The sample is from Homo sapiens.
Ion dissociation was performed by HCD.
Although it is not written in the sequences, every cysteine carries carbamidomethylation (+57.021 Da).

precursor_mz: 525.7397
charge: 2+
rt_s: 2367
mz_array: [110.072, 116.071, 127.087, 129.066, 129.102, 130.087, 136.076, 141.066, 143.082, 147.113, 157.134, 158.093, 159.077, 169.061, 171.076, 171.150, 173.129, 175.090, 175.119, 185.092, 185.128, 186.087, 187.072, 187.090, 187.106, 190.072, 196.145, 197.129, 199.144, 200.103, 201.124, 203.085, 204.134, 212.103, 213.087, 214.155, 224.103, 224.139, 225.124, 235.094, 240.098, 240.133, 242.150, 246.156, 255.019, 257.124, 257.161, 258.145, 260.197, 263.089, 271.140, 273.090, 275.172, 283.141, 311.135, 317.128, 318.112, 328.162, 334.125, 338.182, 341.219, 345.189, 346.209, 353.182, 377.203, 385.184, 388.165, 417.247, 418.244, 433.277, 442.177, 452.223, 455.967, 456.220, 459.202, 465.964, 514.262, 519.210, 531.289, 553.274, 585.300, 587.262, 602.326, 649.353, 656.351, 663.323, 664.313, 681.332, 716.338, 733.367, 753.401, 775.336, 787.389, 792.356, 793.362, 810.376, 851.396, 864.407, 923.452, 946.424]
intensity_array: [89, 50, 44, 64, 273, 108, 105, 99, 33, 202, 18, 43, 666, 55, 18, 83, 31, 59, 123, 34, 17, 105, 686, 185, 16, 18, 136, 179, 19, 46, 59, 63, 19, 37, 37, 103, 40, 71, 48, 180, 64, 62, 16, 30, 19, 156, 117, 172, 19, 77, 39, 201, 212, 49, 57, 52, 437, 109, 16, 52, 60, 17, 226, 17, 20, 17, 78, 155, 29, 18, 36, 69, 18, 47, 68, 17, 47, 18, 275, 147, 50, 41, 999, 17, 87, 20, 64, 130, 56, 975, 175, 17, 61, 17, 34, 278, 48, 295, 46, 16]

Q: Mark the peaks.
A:
- 147.113: y1 +K
- 275.172: y2 +Q
- 346.209: y3 +A
- 417.247: y4 +A
- 531.289: y5 +N
- 602.326: y6 +A
- 733.367: y7 +M
- 864.407: y8 +M
- 187.072: b2 +DA
- 318.112: b3 +M
- 129.102: y1-H2O
- 130.087: y1-NH3
- 257.161: y2-H2O
- 258.145: y2-NH3
- 514.262: y5-NH3
- 585.300: y6-NH3
- 716.338: y7-NH3
- 169.061: b2-H2O
- 159.077: a2
- 143.082: int AA
- 158.093: int AN-CO
- 175.090: int AM-CO
- 186.087: int AN
- 200.103: int AQ
- 203.085: int AM
- 235.094: int MM-CO
- 257.124: int ANA
- 263.089: int MM
- 271.140: int AAQ
- 317.128: int MAN
- 328.162: int ANAA
- 334.125: int AMM
- 385.184: int NAAQ
- 388.165: int MANA

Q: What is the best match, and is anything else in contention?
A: DAMMANAAQK (prob. 0.99)

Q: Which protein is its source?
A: Asparagine synthetase [glutamine-hydrolyzing] (ASNS, P08243), residues 495 to 504.

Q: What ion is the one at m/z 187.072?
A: m/z 187.072 is due to b2, that is, the first 2 residues (DA), charge 1+.

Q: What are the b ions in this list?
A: b2 and b3.